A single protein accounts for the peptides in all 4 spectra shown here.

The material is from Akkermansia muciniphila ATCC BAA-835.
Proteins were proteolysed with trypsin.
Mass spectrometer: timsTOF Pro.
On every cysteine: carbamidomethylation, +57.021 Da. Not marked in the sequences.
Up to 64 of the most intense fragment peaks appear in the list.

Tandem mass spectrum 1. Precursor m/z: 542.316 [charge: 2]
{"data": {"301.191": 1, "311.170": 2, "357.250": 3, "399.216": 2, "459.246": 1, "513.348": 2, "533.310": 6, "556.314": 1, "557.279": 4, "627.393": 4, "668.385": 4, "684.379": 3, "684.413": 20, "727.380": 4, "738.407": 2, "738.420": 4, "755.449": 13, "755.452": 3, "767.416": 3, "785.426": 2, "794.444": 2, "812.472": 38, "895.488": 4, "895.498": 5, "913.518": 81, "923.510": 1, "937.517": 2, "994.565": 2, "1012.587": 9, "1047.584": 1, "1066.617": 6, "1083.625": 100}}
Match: AVTGAGNRPLK (confidence 99%)
Explained peaks:
311.170,b4-H2O
357.250,y3
513.348,y4
533.310,precursor-H2O 2+
627.393,y5
684.413,y6
727.380,b8
738.420,y7-NH3
755.452,y7
812.472,y8
895.498,y9-H2O
913.518,y9
937.517,b10
994.565,y10-H2O
1012.587,y10
1083.625,precursor

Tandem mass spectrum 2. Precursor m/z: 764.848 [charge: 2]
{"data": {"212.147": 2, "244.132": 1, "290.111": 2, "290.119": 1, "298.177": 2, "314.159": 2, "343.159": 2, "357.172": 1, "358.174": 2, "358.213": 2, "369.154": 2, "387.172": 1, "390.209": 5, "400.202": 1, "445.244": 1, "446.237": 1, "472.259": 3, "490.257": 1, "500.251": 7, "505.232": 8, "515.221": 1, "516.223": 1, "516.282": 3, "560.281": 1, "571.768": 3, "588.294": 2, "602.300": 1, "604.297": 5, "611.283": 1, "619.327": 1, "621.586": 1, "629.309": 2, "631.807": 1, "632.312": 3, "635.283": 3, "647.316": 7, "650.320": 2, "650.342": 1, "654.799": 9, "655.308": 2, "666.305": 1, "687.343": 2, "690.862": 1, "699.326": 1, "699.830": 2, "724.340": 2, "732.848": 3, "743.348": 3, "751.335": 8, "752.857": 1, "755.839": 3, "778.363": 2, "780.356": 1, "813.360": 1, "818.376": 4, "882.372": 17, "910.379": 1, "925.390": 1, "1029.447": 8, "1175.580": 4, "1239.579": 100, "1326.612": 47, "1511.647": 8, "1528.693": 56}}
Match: MASPLFMM[Oxidation]VDSGAR (confidence 99%)
Explained peaks:
290.119,b3
298.177,internal SPL
358.213,internal PLF
369.154,b4-H2O
387.172,b4
390.209,y4
445.244,internal SPLF
472.259,a5
500.251,b5
505.232,y5
515.221,y9 2+
571.768,y10 2+
604.297,y6
611.283,y11-H2O 2+
619.327,a6
629.309,b6-H2O
647.316,b6
654.799,y12-H2O 2+
655.308,y12-NH3 2+
687.343,y7-CH4SO
699.326,y13 2+
699.830,y13 2+ iso1
732.848,precursor-CH4SO 2+
751.335,y7
755.839,precursor-H2O 2+
778.363,b7
818.376,y8-CH4SO
882.372,y8
925.390,b8
1029.447,y9
1175.580,y11-CH4SO
1239.579,y11
1326.612,y12
1528.693,precursor

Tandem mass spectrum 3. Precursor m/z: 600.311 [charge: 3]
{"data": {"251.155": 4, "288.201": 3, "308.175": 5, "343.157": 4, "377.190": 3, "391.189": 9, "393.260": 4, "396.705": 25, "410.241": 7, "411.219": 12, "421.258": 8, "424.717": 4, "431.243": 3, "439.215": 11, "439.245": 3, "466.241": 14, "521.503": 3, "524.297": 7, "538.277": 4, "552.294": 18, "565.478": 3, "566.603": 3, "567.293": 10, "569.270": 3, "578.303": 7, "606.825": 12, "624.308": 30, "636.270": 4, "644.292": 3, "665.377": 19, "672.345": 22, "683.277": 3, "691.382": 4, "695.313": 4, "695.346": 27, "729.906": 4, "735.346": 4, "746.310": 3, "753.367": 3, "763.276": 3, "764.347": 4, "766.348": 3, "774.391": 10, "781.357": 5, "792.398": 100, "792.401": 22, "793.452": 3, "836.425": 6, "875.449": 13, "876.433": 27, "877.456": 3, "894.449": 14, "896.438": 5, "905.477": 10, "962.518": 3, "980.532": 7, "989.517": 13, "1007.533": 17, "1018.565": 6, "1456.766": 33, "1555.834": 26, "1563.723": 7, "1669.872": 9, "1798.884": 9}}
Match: ENVIMGHLIPAGTGFSR (confidence 99%)
Explained peaks:
343.157,b3
391.189,b7 2+
396.705,y8 2+
421.258,internal GHLI
439.215,b4-NH3
466.241,y4
567.293,y5
569.270,b5-H2O
606.825,y12 2+
624.308,y6
672.345,y13 2+
695.346,y7
753.367,a7
764.347,b7-NH3
774.391,y8-H2O
781.357,b7
792.401,y8
876.433,b8-H2O
894.449,b8
905.477,y9
989.517,b9-H2O
1007.533,b9
1018.565,y10
1456.766,y14
1555.834,y15
1669.872,y16

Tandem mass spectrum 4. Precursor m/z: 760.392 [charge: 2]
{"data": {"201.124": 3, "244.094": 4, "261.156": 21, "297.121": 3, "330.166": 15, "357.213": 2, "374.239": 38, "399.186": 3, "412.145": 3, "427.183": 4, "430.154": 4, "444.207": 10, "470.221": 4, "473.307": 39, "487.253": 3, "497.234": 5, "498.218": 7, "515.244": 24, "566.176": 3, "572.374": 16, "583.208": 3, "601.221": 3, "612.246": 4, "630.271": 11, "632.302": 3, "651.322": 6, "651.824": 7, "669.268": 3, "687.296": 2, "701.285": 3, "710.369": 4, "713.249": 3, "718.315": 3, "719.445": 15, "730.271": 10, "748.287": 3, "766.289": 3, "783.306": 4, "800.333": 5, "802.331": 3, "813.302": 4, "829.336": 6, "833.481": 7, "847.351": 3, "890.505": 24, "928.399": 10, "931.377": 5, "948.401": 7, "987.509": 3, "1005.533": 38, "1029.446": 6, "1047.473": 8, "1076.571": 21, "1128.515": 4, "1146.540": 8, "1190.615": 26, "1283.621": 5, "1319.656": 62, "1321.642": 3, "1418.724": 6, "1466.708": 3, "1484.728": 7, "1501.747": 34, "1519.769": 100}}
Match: TVENADGNFVVLNK (confidence 99%)
Explained peaks:
201.124,b2
244.094,internal EN
261.156,y2
330.166,b3
357.213,y3-NH3
374.239,y3
427.183,b4-NH3
430.154,internal ENAD
444.207,b4
473.307,y4
487.253,a5
497.234,b5-H2O
498.218,b5-NH3
515.244,b5
572.374,y5
630.271,b6
651.322,y12-H2O 2+
651.824,y12-NH3 2+
687.296,b7
719.445,y6
833.481,y7
890.505,y8
931.377,b9-NH3
948.401,b9
1005.533,y9
1047.473,b10
1076.571,y10
1146.540,b11
1190.615,y11
1319.656,y12
1418.724,y13
1519.769,precursor

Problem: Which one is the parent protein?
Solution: DNA-directed RNA polymerase subunit beta' (rpoC, B2UQY1).

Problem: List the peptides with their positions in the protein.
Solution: AVTGAGNRPLK (319-329), MASPLFMMVDSGAR (720-733), TVENADGNFVVLNK (968-981), ENVIMGHLIPAGTGFSR (1340-1356).

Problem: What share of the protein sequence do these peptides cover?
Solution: 56 of 1398 residues, which is 4%.